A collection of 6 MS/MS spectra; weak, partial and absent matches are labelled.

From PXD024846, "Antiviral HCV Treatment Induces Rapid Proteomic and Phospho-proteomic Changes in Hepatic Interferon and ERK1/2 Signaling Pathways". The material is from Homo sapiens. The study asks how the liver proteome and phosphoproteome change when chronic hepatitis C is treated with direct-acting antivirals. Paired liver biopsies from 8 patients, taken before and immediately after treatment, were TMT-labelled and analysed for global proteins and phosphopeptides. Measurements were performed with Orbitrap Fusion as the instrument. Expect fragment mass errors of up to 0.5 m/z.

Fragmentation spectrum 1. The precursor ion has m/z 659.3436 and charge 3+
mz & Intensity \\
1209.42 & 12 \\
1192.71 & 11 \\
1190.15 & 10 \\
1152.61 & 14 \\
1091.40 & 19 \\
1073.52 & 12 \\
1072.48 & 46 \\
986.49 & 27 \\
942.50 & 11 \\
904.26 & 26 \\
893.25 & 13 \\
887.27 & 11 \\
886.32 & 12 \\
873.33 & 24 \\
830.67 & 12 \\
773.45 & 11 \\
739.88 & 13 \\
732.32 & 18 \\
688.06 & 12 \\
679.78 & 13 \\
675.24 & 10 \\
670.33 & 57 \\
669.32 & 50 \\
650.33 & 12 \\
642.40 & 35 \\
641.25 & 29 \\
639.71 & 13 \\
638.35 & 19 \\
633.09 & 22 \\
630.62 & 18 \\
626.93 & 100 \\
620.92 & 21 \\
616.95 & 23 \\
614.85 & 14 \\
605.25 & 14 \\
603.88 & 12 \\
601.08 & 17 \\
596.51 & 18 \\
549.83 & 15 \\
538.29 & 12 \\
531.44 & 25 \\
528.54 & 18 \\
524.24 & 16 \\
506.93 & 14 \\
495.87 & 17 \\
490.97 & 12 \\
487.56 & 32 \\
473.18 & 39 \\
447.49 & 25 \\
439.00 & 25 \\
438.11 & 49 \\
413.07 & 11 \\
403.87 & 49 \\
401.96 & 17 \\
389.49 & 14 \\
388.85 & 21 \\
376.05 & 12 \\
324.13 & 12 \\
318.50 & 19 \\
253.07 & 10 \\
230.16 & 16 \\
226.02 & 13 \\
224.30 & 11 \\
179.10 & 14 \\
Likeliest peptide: [TMT6plex]-WGPVHS[Phospho]VSTDISLLR [low, 45%]; else [TMT6plex]-WGPVHSVS[Phospho]TDISLLR [very low, 35%]; else [TMT6plex]-WGPVHSVST[Phospho]DISLLR [very low, 15%]
These differ only in where the modification sits.
Taxon: Homo sapiens
Peaks accounted for under the best match: [(626.93, "p-H3PO4(3+)"), (669.32, "b4"), (438.11, "b6-H3PO4(2+)"), (403.87, "b5(2+)"), (1072.48, "b7"), (473.18, "b2"), (487.56, "b6(2+) or b7-H3PO4(2+)"), (904.26, "y8"), (531.44, "b8-H3PO4(2+)"), (630.62, "b9(2+)"), (605.25, "y11-H3PO4(2+)"), (1073.52, "b7 isotope")]

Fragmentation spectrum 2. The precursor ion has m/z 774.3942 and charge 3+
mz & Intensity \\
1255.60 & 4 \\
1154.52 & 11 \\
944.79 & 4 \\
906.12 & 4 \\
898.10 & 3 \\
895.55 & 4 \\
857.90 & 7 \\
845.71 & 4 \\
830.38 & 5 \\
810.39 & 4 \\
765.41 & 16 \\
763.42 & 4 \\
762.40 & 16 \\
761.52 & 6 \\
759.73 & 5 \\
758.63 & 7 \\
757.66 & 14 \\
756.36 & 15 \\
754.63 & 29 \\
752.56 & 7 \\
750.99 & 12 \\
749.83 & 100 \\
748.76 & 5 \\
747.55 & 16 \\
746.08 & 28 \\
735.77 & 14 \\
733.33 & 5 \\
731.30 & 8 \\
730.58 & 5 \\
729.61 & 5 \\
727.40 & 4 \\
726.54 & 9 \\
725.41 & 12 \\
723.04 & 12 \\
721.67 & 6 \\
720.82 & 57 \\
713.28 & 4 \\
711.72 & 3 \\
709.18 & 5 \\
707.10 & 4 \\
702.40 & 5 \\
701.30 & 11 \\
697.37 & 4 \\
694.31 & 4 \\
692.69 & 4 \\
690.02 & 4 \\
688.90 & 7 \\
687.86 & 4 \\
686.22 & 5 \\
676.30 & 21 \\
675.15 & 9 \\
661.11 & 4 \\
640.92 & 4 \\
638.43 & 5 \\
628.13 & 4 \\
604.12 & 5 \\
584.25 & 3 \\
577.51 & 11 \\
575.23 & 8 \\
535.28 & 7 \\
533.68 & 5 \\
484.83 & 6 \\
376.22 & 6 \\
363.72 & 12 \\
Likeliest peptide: unassigned

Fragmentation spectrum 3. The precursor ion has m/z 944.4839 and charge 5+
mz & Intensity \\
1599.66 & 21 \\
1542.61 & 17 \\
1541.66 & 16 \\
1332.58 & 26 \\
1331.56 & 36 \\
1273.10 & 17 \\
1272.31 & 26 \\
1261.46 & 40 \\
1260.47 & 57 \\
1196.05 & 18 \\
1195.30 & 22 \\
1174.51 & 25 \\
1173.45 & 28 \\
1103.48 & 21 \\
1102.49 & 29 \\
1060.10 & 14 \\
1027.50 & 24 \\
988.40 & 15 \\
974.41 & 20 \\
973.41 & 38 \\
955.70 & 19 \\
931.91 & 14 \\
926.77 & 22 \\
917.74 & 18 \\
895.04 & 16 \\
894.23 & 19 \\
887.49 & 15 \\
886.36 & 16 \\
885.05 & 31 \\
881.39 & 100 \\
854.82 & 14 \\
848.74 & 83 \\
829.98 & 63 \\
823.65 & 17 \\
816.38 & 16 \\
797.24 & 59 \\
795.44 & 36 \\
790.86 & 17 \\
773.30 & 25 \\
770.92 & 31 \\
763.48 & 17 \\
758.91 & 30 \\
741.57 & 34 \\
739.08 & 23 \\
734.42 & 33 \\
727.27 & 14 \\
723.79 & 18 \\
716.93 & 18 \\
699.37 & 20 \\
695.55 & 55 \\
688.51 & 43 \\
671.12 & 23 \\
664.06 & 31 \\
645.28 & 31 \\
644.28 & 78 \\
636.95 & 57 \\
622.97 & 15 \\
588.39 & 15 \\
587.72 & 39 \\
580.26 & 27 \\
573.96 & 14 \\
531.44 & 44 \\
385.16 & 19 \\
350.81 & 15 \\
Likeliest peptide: [TMT6plex]-K[TMT6plex]LS[Phospho]YEIPTEEGGDRYPLPGHLASAGPLASAESLEPVSWR [high, 95%]
Monoisotopic mass: 4717.3835 Da
Taxon: Homo sapiens
Peaks accounted for: [(881.39, "b19(3+)"), (644.28, "y5"), (636.95, "b6(2+)"), (1260.47, "y11"), (531.44, "b5-H3PO4(2+)"), (1261.46, "y11 isotope"), (587.72, "b6-H3PO4(2+) or y10(2+)"), (973.41, "y8"), (1331.56, "y12"), (645.28, "y5 isotope"), (1102.49, "y9"), (1173.45, "y10"), (580.26, "b5(2+)"), (1332.58, "y12 isotope"), (1272.31, "b19-H3PO4(2+)"), (1174.51, "y10 isotope"), (773.30, "y6"), (926.77, "b20(3+)"), (1195.30, "b17-H3PO4(2+)"), (1103.48, "y9 isotope"), (1599.66, "b9"), (974.41, "y8 isotope"), (385.16, "b3-H3PO4(2+)"), (1542.61, "y14 isotope"), (886.36, "y7"), (816.38, "b10-H3PO4(2+)"), (1541.66, "y14"), (350.81, "b2(2+)"), (988.40, "b22(3+)")]

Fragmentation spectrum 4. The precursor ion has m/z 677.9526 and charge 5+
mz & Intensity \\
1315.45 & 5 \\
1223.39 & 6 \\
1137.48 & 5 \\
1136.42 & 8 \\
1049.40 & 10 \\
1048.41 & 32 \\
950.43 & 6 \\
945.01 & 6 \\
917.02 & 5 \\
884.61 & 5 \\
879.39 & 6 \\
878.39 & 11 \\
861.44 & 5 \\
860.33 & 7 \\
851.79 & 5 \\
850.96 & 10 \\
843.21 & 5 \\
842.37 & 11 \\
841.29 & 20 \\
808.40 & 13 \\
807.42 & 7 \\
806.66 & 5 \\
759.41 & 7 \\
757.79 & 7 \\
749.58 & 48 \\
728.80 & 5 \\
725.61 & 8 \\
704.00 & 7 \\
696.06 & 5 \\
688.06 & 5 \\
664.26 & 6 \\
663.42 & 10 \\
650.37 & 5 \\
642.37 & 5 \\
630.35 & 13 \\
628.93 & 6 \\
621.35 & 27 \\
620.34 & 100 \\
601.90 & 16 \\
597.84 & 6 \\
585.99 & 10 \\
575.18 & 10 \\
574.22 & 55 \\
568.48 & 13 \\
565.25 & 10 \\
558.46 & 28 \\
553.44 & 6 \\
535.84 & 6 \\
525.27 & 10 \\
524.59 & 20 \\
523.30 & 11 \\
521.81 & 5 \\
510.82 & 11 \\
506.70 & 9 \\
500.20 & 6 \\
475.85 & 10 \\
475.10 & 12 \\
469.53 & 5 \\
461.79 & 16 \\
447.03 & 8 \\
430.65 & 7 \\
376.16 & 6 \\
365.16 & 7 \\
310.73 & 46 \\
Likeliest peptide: no confident match

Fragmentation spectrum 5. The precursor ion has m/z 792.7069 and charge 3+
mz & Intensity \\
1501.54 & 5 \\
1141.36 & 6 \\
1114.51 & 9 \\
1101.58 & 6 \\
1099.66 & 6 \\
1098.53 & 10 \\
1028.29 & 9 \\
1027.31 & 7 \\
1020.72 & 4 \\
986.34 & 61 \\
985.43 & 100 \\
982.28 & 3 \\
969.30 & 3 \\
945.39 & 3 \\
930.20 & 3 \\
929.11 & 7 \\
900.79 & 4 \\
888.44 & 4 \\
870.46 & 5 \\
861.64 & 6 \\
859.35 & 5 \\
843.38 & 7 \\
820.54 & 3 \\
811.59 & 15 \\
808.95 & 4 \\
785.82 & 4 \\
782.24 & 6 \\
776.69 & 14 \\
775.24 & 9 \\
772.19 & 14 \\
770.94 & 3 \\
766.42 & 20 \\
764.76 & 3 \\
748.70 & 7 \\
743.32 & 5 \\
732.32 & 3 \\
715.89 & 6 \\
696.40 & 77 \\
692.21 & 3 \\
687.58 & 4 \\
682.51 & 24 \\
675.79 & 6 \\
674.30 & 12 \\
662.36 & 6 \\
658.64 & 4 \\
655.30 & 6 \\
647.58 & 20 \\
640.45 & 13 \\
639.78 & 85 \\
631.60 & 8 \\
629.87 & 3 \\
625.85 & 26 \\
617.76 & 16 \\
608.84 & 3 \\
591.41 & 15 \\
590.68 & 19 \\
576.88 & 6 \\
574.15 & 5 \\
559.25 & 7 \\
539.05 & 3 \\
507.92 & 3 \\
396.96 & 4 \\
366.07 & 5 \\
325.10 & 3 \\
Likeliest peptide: [TMT6plex]-S[Phospho]EEWADNHLPLTDAELAR [very high, 99%]
Monoisotopic mass: 2375.0998 Da
Taxon: Homo sapiens
Peaks accounted for: [(985.43, "y9"), (639.78, "b8(2+)"), (696.40, "b9(2+)"), (986.34, "y9 isotope"), (647.58, "b9-H3PO4(2+)"), (590.68, "b8-H3PO4(2+)"), (674.30, "y6"), (1098.53, "y10"), (775.24, "y7"), (559.25, "y5"), (1027.31, "b6"), (1141.36, "b7"), (1101.58, "b17(2+)"), (1099.66, "y10 isotope"), (655.30, "b3"), (743.32, "b4-H3PO4"), (870.46, "y8-H2O"), (396.96, "b1"), (888.44, "y8")]

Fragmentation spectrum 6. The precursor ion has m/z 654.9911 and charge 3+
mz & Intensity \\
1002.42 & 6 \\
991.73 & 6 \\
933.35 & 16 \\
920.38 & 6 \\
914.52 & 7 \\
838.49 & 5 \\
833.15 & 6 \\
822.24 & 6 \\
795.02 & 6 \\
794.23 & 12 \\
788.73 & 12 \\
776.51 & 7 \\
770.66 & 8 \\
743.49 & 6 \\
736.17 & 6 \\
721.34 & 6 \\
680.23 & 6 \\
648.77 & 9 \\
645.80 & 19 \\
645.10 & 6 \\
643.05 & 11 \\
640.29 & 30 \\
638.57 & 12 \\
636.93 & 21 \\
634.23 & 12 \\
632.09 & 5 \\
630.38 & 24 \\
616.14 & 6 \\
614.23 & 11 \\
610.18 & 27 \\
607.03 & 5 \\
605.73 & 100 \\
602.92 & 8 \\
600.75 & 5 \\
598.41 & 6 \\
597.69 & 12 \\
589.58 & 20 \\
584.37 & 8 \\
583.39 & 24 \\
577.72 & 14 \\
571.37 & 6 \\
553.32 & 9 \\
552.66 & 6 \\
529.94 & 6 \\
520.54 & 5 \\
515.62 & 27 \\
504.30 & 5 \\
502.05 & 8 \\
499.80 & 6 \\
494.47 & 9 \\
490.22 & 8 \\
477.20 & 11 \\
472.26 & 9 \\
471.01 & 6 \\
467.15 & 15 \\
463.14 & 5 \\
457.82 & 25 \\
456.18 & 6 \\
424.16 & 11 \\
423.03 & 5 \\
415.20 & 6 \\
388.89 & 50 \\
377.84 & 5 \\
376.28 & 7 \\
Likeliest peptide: no confident match